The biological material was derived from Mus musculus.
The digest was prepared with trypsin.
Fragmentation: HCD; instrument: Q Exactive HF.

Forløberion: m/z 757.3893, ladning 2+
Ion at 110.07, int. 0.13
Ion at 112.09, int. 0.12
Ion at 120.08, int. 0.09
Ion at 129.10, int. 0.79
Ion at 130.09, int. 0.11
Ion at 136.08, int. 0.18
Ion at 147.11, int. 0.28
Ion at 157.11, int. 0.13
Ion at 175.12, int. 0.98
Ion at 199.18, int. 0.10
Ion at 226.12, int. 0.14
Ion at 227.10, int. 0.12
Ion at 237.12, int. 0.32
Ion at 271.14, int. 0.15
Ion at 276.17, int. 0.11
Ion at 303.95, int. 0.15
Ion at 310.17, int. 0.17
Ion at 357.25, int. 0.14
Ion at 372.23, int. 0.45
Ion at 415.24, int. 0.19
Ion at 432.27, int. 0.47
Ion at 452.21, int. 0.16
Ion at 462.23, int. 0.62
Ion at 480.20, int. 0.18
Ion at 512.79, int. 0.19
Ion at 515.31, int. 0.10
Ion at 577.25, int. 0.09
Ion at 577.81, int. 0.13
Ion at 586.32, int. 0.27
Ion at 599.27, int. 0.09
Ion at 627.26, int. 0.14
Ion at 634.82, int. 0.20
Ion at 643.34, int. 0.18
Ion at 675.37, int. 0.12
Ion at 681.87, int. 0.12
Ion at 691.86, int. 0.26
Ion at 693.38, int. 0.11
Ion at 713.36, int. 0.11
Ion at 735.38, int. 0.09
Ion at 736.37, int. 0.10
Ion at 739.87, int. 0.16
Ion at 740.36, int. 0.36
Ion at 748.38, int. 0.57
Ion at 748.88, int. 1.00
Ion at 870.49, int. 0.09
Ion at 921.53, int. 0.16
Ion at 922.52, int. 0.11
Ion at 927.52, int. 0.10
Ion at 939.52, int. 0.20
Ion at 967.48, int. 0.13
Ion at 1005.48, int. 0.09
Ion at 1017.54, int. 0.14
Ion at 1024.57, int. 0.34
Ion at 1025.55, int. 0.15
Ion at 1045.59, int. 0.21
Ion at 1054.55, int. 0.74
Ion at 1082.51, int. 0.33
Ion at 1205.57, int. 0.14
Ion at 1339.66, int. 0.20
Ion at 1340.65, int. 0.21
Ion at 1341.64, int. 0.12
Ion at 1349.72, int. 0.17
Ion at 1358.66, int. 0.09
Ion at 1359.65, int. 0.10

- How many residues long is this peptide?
  It contains 12 residues.

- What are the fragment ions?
  175.12 is y1 +R | 432.27 is y3 +TR | 586.32 is y9^2+ | 643.34 is y10^2+ +N | 691.86 is y11^2+ +P | 480.20 is b4 | 627.26 is b5 +F | 740.36 is b6 +L | 967.48 is b8 +QV | 1082.51 is b9 +D | 1339.66 is b11 +TR | 157.11 is y1-H2O | 415.24 is y3-NH3 | 870.49 is y7-NH3 | 1017.54 is y8-NH3 | 577.81 is y9-NH3^2+ | 634.82 is y10-NH3^2+ | 452.21 is a4 | 599.27 is a5 | 748.38 is p-H2O^2+ | 748.88 is p-NH3^2+ | 110.07 is immonium H | 112.09 is immonium R-NH3 | 120.08 is immonium F | 1340.65 is b11 M+1

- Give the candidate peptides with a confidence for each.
    MPNHFLQVDTRR - 0.99

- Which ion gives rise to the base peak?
  Ion p-NH3^2+ is the peak at m/z 748.88: the whole peptide after loss of ammonia.